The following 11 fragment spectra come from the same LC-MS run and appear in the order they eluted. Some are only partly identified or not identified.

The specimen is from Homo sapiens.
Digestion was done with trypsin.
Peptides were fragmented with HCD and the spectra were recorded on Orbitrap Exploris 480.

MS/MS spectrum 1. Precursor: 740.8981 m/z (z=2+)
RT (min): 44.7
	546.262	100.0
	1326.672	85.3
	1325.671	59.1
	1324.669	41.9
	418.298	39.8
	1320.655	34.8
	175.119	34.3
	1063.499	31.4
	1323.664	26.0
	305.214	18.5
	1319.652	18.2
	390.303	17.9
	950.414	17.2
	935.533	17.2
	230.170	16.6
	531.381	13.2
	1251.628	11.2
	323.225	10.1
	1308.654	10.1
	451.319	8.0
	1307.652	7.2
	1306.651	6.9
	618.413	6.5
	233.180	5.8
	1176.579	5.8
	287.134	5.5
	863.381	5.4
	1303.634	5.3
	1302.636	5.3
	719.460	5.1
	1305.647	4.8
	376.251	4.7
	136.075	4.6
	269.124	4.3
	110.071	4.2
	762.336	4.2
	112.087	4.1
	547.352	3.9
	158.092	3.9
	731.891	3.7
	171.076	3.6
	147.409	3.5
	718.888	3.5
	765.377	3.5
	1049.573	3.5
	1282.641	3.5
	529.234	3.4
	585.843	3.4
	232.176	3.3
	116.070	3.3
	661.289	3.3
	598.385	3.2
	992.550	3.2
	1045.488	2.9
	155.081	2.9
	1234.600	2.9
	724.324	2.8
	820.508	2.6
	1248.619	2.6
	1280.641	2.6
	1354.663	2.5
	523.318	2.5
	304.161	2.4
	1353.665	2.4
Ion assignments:
- 175.119: y1
- 304.161: y2
- 546.262: y5
- 661.289: y6
- 762.336: y7
- 863.381: y8
- 950.414: y9
- 1063.499: y10
- 418.298: b1
- 531.381: b2
- 618.413: b3
- 719.460: b4
- 820.508: b5
- 935.533: b6
- 992.550: b7
- 1049.573: b8
- 158.092: y1-NH3
- 287.134: y2-NH3
- 529.234: y5-NH3
- 1045.488: y10-H2O
- 390.303: a1
- 731.891: prec-H2O++
- 112.087: immonium R-NH3
- 305.214: intact tag
Putative IDs:
* [TMTpro]-IISTTN[Deamidated]GGQER: confident, 99%
Calculated monoisotopic mass: 1479.7854 Da | Explained intensity: 44% | Bond coverage: 10 of 10 | Species: Homo sapiens | Observed mass: 1479.782 Da

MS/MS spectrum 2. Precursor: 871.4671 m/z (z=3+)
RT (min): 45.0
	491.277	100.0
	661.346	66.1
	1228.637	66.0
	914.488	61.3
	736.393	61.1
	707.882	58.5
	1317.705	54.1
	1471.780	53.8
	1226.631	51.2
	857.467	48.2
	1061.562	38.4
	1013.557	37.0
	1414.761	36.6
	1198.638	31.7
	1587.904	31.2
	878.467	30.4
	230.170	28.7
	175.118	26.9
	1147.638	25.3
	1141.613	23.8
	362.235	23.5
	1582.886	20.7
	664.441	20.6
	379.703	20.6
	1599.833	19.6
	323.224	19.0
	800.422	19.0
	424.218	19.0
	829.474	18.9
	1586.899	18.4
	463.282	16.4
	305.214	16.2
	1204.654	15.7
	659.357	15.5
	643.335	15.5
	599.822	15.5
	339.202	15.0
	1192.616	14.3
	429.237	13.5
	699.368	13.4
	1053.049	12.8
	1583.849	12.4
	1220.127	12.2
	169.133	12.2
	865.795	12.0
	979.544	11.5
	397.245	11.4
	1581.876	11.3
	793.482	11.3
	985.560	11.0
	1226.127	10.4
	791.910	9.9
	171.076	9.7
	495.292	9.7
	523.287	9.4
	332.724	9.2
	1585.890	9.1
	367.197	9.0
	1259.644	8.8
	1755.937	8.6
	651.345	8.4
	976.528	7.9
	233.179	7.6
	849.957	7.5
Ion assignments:
- 175.118: y1
- 664.441: y3
- 332.724: y3++
- 793.482: y4
- 397.245: y4++
- 979.544: y6
- 1147.638: y8
- 1204.654: y9
- 1317.705: y10
- 659.357: y10++
- 1414.761: y11
- 707.882: y11++
- 1471.780: y12
- 736.393: y12++
- 1599.833: y13
- 800.422: y13++
- 849.957: y14++
- 1755.937: y15
- 878.467: y15++
- 976.528: y17++
- 1061.562: y19++
- 362.235: b1
- 491.277: b2
- 661.346: b4
- 857.467: b6
- 914.488: b7
- 1013.557: b8
- 1141.613: b9
- 1198.638: b10
- 699.368: y11-NH3++
- 791.910: y13-NH3++
- 1053.049: y19-NH3++
- 643.335: b4-H2O
- 463.282: a2
- 829.474: a6
- 985.560: a8
- 865.795: prec-NH3+++
- 171.076: int P[Oxidation]G
- 367.197: int P[Oxidation]GPV
- 424.218: int P[Oxidation]GPVG
- 523.287: int P[Oxidation]GPVGV
- 305.214: intact tag
Putative IDs:
* [TMTpro]-GEP[Oxidation]GPVGVQGPP[Oxidation]GPAGEEGK[TMTpro]R: likely, 75%
Observed mass: 2611.379 Da

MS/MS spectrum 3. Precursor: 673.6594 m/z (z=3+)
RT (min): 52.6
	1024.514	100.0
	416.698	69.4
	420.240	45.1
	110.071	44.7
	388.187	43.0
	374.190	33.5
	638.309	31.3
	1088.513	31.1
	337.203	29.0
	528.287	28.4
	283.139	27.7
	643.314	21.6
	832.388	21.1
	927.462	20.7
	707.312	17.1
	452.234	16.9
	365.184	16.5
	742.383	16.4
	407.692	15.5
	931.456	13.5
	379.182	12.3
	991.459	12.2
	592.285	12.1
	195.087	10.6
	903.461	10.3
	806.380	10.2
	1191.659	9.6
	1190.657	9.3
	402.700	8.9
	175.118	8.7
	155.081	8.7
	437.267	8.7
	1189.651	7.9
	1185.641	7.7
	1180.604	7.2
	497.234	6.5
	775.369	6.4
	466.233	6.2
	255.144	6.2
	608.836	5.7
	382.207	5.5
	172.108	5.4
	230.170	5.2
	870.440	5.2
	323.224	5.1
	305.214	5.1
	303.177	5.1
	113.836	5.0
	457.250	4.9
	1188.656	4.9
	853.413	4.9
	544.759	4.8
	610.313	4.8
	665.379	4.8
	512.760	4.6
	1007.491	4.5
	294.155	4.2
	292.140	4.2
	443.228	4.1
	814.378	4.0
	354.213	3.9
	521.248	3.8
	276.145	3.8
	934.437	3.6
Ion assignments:
- 175.118: y1
- 303.177: y3
- 521.248: y5
- 592.285: y6
- 707.312: y7
- 806.380: y8
- 934.437: y9
- 991.459: y10
- 1088.513: y11
- 544.759: y11++
- 420.240: b1
- 638.309: b2
- 775.369: b3
- 388.187: b3++
- 832.388: b4
- 416.698: b4++
- 931.456: b5
- 466.233: b5++
- 457.250: y5-CH4SO
- 528.287: y6-CH4SO
- 643.314: y7-CH4SO
- 742.383: y8-CH4SO
- 870.440: y9-CH4SO
- 927.462: y10-CH4SO
- 1024.514: y11-CH4SO
- 512.760: y11-CH4SO++
- 1180.604: y13-CH4SO
- 379.182: b3-H2O++
- 814.378: b4-H2O
- 407.692: b4-H2O++
- 610.313: a2
- 903.461: a5
- 155.081: int PG
- 195.087: int HG
- 283.139: int PGQ
- 294.155: int HGV
- 382.207: int VPGQ
- 497.234: int PGQVD
- 110.071: immonium H
- 305.214: intact tag
Putative IDs:
* [TMTpro]-DW[Dioxidation]HGVPGQVDAAM[Oxidation]AGR: probable, 90%
Calculated monoisotopic mass: 2017.9601 Da | Explained intensity: 77% | Bond coverage: 13 of 15 | Species: Homo sapiens | Observed mass: 2017.956 Da

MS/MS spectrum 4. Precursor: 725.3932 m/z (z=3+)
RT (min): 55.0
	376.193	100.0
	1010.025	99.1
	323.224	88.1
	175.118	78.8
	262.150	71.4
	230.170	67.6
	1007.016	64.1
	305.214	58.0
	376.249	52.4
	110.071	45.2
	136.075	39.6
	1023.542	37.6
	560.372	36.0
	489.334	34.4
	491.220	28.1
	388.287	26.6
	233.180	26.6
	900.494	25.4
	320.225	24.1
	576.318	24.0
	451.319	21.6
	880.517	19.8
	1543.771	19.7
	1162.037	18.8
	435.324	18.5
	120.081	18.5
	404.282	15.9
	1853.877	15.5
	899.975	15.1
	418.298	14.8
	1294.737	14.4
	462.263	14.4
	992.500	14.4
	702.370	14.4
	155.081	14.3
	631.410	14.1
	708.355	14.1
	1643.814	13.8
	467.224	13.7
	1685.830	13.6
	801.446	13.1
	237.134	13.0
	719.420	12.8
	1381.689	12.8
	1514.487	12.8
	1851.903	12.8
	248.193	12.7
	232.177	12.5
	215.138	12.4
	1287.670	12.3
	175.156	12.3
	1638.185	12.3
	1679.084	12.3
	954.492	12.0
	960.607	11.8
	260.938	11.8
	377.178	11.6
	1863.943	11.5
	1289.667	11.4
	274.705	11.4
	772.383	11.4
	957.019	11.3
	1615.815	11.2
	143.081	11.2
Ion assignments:
- 175.118: y1
- 262.150: y2
- 377.178: y3
- 491.220: y4
- 462.263: y5++
- 576.318: y7++
- 1543.771: y11
- 772.383: y11++
- 1685.830: y13
- 899.975: y14++
- 376.249: b1
- 489.334: b2
- 560.372: b3
- 631.410: b4
- 1023.542: b8
- 957.019: b13++
- 136.075: immonium Y
- 305.214: intact tag
Putative IDs:
* [TMTpro]-ALAAGGYDVEK[TMTpro]NN[Deamidated]SR: likely, 65%
* [TMTpro]-ALAAGGYDVEK[TMTpro]N[Deamidated]NSR: unlikely, 30%
Species: Homo sapiens | Observed mass: 2173.158 Da

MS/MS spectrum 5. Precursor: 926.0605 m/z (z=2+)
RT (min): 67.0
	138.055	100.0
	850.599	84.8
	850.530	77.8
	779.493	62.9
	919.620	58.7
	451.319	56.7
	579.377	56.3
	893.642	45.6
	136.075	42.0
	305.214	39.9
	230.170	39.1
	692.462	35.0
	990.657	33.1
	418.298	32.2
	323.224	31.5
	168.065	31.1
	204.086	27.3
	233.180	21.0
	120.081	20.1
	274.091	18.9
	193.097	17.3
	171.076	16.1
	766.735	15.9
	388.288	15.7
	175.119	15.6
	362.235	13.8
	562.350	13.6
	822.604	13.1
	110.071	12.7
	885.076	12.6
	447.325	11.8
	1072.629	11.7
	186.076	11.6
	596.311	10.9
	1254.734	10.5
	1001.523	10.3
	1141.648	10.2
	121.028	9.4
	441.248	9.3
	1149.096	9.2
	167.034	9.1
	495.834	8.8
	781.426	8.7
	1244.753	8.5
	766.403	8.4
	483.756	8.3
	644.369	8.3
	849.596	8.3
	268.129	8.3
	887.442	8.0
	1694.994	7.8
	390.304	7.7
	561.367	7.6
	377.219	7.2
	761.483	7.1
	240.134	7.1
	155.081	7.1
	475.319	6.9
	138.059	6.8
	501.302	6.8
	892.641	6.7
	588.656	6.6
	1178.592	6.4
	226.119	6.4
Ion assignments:
- 451.319: y1
- 579.377: y2
- 692.462: y3
- 779.493: y4
- 850.530: y5
- 1001.523: y6
- 418.298: b1
- 850.599: b2
- 1072.629: b4
- 561.367: y2-H2O
- 562.350: y2-NH3
- 761.483: y4-H2O
- 1141.648: b5-H2O
- 1254.734: b6-H2O
- 390.304: a1
- 822.604: a2
- 305.214: intact tag
Putative IDs:
* [TMTpro]-LK[TMTpro]C[Trioxidation]ASLQK[TMTpro]: probable, 90%
Calculated monoisotopic mass: 1850.1117 Da | Explained intensity: 40% | Bond coverage: 7 of 7 | Species: Homo sapiens | Observed mass: 1850.106 Da

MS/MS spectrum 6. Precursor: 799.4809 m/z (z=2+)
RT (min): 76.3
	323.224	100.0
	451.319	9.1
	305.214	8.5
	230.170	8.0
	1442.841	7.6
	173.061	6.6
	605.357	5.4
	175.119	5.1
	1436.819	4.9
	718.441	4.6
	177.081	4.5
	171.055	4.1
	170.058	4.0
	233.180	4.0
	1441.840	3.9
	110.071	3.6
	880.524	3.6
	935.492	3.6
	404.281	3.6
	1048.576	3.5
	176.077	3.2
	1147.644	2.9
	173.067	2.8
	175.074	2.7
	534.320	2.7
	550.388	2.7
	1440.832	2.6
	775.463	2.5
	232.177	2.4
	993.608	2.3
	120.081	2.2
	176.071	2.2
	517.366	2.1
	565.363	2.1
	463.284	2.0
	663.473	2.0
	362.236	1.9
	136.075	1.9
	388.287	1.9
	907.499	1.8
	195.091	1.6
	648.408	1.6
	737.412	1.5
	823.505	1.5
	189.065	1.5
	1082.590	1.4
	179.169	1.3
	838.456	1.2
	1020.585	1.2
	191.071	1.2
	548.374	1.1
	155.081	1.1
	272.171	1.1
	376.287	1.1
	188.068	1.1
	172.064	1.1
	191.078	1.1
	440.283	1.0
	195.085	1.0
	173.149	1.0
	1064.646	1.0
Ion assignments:
- 451.319: y1
- 550.388: y2
- 663.473: y3
- 823.505: y4
- 880.524: y5
- 993.608: y6
- 1064.646: y7
- 362.236: b1
- 463.284: b2
- 534.320: b3
- 605.357: b4
- 718.441: b5
- 775.463: b6
- 935.492: b7
- 1048.576: b8
- 1147.644: b9
- 907.499: a7
- 1020.585: a8
- 305.214: intact tag
Putative IDs:
* [TMTpro]-GTAALGC[Carbamidomethyl]LVK[TMTpro]: confident, 99%
Calculated monoisotopic mass: 1596.9518 Da | Explained intensity: 23% | Bond coverage: 9 of 9 | Observed mass: 1596.947 Da

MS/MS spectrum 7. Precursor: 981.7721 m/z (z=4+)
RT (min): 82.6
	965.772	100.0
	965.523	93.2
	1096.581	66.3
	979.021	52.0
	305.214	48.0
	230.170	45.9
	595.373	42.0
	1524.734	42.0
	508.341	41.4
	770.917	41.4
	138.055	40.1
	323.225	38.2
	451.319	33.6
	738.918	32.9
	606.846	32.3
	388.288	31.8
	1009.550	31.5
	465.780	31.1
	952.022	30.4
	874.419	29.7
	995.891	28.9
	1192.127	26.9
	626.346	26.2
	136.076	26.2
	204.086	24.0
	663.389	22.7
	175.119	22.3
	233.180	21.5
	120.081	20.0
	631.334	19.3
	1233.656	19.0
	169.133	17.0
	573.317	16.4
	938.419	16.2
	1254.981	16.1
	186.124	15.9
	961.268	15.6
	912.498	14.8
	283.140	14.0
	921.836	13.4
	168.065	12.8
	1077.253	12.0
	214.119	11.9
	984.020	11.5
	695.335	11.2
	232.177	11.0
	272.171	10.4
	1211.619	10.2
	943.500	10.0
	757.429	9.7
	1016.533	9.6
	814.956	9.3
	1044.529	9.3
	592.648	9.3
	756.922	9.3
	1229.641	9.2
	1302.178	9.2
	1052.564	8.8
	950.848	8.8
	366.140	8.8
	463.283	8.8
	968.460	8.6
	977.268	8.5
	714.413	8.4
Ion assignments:
- 175.119: y1
- 272.171: y2
- 573.317: y5
- 912.498: y8
- 1009.550: y9
- 1096.581: y10
- 1524.734: y14
- 979.021: y15++
- 1192.127: y19++
- 995.891: y22+++
- 695.335: b4
- 938.419: b6
- 770.917: b9++
- 984.020: b13++
- 631.334: b4-CH4SO
- 874.419: b6-CH4SO
- 1044.529: b8-CH4SO
- 965.523: prec-CH4SO++++
- 977.268: prec-NH3++++
- 305.214: intact tag
- 965.772: prec-CH4SO++++ 13C
Putative IDs:
* [TMTpro]-GM[Oxidation]ADQDGLK[TMTpro]PTIDK[TMTpro]PSEDSPPLEMLGPR with an M+1 precursor: probable, 90%
Calculated monoisotopic mass: 3922.0638 Da | Explained intensity: 46% | Bond coverage: 11 of 27 | Species: Homo sapiens | Observed mass: 3923.059 Da (M+1 peak)

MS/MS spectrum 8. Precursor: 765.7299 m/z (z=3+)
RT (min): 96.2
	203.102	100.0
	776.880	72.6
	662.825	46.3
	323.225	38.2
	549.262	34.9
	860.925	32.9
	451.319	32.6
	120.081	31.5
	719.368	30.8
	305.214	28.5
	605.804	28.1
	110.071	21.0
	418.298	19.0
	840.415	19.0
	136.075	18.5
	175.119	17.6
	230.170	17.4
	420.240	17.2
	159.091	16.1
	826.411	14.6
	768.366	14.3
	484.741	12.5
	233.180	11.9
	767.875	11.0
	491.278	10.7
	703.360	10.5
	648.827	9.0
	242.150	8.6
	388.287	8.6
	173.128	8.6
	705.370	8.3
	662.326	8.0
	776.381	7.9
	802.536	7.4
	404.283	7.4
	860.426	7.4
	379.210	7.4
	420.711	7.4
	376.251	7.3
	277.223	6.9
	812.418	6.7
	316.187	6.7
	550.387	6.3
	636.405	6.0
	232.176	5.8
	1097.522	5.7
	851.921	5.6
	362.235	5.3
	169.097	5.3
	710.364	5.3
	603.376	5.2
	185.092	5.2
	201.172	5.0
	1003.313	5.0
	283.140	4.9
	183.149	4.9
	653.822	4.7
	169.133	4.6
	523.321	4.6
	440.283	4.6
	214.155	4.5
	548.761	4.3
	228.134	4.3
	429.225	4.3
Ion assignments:
- 203.102: y2
- 316.187: y3
- 420.240: b1
- 491.278: b2
- 703.360: b4
- 840.415: b5
- 420.711: b5++
- 484.741: b6++
- 1097.522: b7
- 549.262: b7++
- 605.804: b8++
- 662.825: b9++
- 719.368: b10++
- 776.880: b11++
- 826.411: b12++
- 185.092: y2-H2O
- 653.822: b9-H2O++
- 710.364: b10-H2O++
- 767.875: b11-H2O++
- 768.366: b11-NH3++
- 860.925: b13-H2O++
- 812.418: a5
- 169.097: int AP
- 214.155: int LQ-CO
- 228.134: int LN
- 242.150: int LQ
- 110.071: immonium H
- 305.214: intact tag
Putative IDs:
* [TMTpro]-DAPDHQELNLDVSLQLPS: confident, 99%
Calculated monoisotopic mass: 2294.1715 Da | Explained intensity: 60% | Bond coverage: 13 of 17 | Species: Homo sapiens | Observed mass: 2294.168 Da

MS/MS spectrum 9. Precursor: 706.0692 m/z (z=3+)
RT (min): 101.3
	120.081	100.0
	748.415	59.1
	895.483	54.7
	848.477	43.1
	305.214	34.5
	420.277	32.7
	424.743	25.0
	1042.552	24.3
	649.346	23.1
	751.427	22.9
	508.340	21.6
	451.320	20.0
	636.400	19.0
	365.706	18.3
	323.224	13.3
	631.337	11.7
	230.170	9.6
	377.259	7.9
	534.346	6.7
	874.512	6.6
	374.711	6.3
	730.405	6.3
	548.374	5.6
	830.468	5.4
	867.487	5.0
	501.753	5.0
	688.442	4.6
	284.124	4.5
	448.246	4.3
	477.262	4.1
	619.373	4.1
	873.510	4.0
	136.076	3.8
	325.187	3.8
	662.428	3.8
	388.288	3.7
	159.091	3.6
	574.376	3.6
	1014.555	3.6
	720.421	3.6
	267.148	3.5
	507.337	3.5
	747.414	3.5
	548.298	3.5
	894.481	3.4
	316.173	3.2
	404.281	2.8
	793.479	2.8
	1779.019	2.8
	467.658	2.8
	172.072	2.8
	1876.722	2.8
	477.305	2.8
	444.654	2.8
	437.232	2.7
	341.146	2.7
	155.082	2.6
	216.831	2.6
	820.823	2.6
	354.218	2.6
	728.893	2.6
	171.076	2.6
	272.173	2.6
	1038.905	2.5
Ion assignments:
- 451.320: y1
- 508.340: y2
- 636.400: y3
- 751.427: y4
- 848.477: y5
- 424.743: y5++
- 477.262: b2
- 548.298: b3
- 649.346: b4
- 748.415: b5
- 895.483: b6
- 1042.552: b7
- 619.373: y3-NH3
- 631.337: b4-H2O
- 730.405: b5-H2O
- 720.421: a5
- 867.487: a6
- 1014.555: a7
- 341.146: int PN[Deamidated]Q
- 120.081: immonium F
- 305.214: intact tag
Putative IDs:
* [TMTpro]-GDATVFFILPN[Deamidated]QGK[TMTpro]: probable, 90%
Calculated monoisotopic mass: 2115.1861 Da | Explained intensity: 69% | Bond coverage: 11 of 13 | Species: Homo sapiens | Observed mass: 2115.186 Da

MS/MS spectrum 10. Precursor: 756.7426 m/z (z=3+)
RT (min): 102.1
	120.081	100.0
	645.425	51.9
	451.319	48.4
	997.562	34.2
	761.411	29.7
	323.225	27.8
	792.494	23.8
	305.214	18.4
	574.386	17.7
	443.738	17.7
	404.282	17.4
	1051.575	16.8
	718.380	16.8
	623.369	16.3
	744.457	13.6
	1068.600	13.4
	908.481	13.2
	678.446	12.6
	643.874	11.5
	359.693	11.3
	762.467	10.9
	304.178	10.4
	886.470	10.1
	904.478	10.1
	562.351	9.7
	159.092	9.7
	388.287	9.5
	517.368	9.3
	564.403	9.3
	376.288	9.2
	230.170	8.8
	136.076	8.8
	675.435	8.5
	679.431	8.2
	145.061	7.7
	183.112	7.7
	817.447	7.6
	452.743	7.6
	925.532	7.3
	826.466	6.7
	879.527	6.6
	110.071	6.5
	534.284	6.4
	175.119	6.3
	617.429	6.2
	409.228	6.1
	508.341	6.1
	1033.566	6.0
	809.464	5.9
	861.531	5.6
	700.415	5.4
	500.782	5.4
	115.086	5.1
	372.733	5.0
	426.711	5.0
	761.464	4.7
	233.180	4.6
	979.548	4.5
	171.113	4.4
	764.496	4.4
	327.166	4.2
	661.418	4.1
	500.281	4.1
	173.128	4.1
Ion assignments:
- 451.319: y1
- 508.341: y2
- 623.369: y3
- 809.464: y5
- 534.284: b3
- 761.411: b5
- 908.481: b6
- 120.081: immonium F
- 305.214: intact tag
Putative IDs:
* [TMTpro]-GGDINFVFTGFSVN[Deamidated]GK[TMTpro]: likely, 80%
Observed mass: 2267.206 Da

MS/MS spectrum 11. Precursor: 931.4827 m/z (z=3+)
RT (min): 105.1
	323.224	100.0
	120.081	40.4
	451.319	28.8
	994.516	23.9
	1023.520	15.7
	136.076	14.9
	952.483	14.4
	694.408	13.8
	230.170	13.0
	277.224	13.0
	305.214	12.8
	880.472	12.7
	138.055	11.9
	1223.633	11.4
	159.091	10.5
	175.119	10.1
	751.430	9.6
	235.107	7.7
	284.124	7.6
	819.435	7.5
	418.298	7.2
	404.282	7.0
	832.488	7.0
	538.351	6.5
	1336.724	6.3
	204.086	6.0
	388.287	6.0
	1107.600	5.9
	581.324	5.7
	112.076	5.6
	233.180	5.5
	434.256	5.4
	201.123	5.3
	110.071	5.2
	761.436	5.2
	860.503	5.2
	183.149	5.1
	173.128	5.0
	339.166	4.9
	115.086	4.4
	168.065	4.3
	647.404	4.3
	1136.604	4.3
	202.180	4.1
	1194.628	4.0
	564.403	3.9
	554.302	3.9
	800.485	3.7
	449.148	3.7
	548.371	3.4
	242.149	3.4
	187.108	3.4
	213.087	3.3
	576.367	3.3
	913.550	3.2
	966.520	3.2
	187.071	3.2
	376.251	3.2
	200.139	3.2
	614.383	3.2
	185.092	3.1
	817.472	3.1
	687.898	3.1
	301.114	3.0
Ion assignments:
- 175.119: y1
- 952.483: y8
- 1023.520: y9
- 1136.604: y10
- 1223.633: y11
- 1336.724: y12
- 434.256: b1
- 581.324: b2
- 694.408: b3
- 751.430: b4
- 880.472: b5
- 994.516: b6
- 1107.600: b7
- 1194.628: b8
- 966.520: a6
- 242.149: int LAG
- 301.114: int GEN
- 120.081: immonium F
- 136.076: immonium Y
- 305.214: intact tag
Putative IDs:
* [TMTpro]-EFLGENISN[Deamidated]FLSLAGNTYQLTR: probable, 85%
Calculated monoisotopic mass: 2791.4353 Da | Explained intensity: 38% | Bond coverage: 14 of 21 | Species: Homo sapiens | Observed mass: 2791.426 Da